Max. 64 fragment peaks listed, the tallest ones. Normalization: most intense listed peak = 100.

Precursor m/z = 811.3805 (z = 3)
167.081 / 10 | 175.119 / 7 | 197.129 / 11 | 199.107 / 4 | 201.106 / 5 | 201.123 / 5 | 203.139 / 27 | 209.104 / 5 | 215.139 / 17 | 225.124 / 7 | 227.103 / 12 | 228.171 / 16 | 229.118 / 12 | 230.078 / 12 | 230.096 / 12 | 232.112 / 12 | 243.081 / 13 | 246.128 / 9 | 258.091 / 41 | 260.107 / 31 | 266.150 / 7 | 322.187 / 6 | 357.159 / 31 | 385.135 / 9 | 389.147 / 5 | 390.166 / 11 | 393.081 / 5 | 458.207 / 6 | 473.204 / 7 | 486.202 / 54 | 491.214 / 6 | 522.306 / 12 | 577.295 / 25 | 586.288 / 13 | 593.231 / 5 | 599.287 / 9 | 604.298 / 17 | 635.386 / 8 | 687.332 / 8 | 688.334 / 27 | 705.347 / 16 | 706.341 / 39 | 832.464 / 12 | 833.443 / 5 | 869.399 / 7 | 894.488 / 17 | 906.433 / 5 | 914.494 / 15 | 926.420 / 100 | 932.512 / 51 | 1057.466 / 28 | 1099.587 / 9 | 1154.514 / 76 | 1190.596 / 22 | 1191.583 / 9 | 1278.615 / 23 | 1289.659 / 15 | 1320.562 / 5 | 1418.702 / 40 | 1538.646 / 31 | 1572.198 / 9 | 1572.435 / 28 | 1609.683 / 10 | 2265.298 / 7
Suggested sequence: VC[+57.0215]ISILHAPGDDPMGYESSVER
Assignment confidence: 0.90
Precursor error: +2.0 ppm
Explained intensity: 40%
Protein match: Ubiquitin-conjugating enzyme E2 G2 (G4LWV8)
Organism: Schistosoma mansoni
Order taken from the database: V1-C2, I3-H7, P9-D12, S18-E21
Ion assignments: 175.119 = y1+; 577.295 = y5+; 706.341 = y6+; 869.399 = y7+; 926.420 = y8+; 1057.466 = y9+; 1154.514 = y10+; 1538.646 = y14+; 1609.683 = y15+; 260.107 = b2+; 894.488 = b8+; 1278.615 = b12+; 688.334 = b13++; 232.112 = a2+; 322.187 = int. LHA; 385.135 = int. PGDD

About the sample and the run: Source species: Schistosoma mansoni. The sample: material: esophageal fragment; time: adult, 45 days after mouse infection. For digestion, trypsin was used.